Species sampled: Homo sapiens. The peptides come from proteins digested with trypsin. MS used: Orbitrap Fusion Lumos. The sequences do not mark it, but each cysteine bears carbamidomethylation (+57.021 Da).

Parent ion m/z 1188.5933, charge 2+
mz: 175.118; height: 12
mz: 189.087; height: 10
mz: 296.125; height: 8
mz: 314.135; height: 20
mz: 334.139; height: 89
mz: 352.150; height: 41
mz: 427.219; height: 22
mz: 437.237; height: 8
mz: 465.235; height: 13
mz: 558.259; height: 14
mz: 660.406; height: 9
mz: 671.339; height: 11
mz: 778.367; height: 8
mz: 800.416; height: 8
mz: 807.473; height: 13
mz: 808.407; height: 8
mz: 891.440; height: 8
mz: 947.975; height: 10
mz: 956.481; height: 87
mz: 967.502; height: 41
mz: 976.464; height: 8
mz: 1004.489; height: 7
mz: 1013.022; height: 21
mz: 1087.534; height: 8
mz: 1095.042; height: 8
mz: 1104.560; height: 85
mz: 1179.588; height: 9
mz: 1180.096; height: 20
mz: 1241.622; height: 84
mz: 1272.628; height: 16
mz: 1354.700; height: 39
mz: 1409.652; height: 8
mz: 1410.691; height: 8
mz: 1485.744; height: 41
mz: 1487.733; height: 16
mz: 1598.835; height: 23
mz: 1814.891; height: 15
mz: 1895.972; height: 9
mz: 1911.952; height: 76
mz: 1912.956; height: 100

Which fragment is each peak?
175.118: y1 +R, 660.406: y6, 807.473: y7 +F, 967.502: y8 +C, 1104.560: y9 +H, 1241.622: y10 +H, 1354.700: y11 +L, 1485.744: y12 +M, 1598.835: y13 +I, 1814.891: y15 +SE, 1911.952: y16 +P, 956.481: y16^2, 1013.022: y17^2 +L, 189.087: b2 +TS, 352.150: b3 +Y, 465.235: b4 +L, 778.367: b7 +PSE, 891.440: b8 +I, 1272.628: b11 +MLH, 1087.534: y9-17, 947.975: y16-17^2, 334.139: b3-18, 437.237: a4, 1179.588: precursor-18^2, 296.125: int PSE-18, 314.135: int PSE, 427.219: int LPSE, 558.259: int PSEIM, 671.339: int PSEIML, 1180.096: precursor-18^2 M+1, 1912.956: y16 M+1

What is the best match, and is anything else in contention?
TSYLPSEIMLHHCFASLLTR (high)

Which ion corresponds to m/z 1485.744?
That peak, m/z 1485.744, is y12: the last 12 residues (MLHHCFASLLTR), charge 1+.

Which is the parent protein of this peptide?
Inward rectifier potassium channel 13 (KCNJ13, O60928), residues 286 to 305.

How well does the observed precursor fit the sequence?
The calculated m/z is 1188.5956, so the error is -1.9 ppm.